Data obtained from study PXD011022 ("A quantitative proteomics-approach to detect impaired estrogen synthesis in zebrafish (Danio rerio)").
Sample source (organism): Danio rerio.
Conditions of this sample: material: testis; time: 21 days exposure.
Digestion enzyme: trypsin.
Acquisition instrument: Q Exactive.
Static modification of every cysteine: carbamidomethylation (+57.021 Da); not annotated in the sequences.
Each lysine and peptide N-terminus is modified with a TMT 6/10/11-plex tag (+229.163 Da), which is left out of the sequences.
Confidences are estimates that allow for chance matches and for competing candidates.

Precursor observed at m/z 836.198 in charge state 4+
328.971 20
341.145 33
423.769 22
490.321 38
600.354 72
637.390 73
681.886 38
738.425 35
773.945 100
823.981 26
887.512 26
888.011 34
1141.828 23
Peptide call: AMGKPQQYIAVQVVPDQMMMFGGK
Reliability: 90%
Formula: C141[13C]12H248N33[15N]3O38S4
Intensity explained: 87%
Organism: Danio rerio
Observed mass: 3340.763 Da
Order not fixed by the main ion series: A1-K4, P5-Q7, V11-Q12, V13-M20, G22-K24
Assignments: b10++ = 773.95; y4 = 637.39; b7++ = 600.35; y3 = 490.32; b8++ = 681.89; b9++ = 738.43; b12++ isotope = 888.01; internal-PDQ = 341.15; b12++ = 887.51; b4++ = 423.77